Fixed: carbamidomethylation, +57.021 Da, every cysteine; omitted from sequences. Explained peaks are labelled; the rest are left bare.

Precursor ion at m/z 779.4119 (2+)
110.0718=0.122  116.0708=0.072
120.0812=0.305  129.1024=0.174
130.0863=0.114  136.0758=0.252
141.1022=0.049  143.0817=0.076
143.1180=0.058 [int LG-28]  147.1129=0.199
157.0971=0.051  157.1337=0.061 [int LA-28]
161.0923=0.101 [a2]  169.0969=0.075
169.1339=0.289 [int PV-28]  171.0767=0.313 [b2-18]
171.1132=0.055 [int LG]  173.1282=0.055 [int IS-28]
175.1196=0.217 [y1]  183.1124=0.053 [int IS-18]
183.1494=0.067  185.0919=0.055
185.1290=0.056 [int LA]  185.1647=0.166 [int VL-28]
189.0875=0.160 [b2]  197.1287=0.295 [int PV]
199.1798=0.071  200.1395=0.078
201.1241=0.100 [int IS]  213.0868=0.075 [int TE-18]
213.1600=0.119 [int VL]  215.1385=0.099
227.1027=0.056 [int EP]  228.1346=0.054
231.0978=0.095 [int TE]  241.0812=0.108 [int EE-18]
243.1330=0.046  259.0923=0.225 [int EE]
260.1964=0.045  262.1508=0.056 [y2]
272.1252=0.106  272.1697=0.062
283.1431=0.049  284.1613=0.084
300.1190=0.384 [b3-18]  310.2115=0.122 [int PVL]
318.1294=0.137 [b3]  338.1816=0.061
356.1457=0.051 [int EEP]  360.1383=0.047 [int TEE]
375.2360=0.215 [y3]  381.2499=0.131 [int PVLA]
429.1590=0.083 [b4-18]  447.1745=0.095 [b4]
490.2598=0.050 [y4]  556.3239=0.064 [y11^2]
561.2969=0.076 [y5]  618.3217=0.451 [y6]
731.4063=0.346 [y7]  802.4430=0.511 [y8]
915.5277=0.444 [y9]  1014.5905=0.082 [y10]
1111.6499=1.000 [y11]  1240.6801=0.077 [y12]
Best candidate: STEEPVLALGADISR (99%)
Modifications: none; Mass error: +3.0 ppm; Matched intensity: 75%; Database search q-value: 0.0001; Protein match: Pre-RNA processing 21 (prp-21, G5ECL3); Residues: 388-402; Taxon: Caenorhabditis elegans; Precursor neutral mass: 1556.809 Da

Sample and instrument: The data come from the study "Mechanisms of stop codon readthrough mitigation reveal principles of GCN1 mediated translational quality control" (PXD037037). The study's record names Caenorhabditis elegans and Homo sapiens. Digestion: trypsin. Instrument: Q Exactive HF, HCD.